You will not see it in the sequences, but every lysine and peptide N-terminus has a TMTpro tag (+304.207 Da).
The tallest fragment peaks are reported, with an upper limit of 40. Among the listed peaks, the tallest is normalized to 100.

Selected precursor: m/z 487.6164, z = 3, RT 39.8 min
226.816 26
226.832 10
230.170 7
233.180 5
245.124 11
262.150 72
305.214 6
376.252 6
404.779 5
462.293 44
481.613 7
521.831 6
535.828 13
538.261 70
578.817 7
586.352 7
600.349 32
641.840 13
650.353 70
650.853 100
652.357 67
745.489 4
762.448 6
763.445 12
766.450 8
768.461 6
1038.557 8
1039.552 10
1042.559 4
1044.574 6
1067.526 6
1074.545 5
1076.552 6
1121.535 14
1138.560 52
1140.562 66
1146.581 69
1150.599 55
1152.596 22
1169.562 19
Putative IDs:
#1 AKDFESR (confidence 95%)
Modified residues: only the fixed ones | Calculated mass: 1459.8280 Da | Intensity explained: 28% | Protein: Ribonuclease Y 1 (rny1, Q6MNQ3) | Order not fixed by the main ion series: S6-R7
Assigned peaks:
245.124	y2-NH3
262.150	y2
305.214	intact tag
376.252	b1
404.779	b2²⁺
462.293	b3²⁺
481.613	parent-H2O³⁺
535.828	b4²⁺
538.261	y4
600.349	b5²⁺

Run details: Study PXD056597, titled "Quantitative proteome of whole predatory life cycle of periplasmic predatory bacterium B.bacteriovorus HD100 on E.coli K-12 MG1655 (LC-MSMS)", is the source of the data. The sample was sourced from Bdellovibrio bacteriovorus HD100. The sample: strain: HD100 and K-12 MG1655; material: cell pellet; genotype: wild type; medium: Ca/HEPES buffer. The digestion used trypsin. Acquired on Orbitrap Fusion Lumos.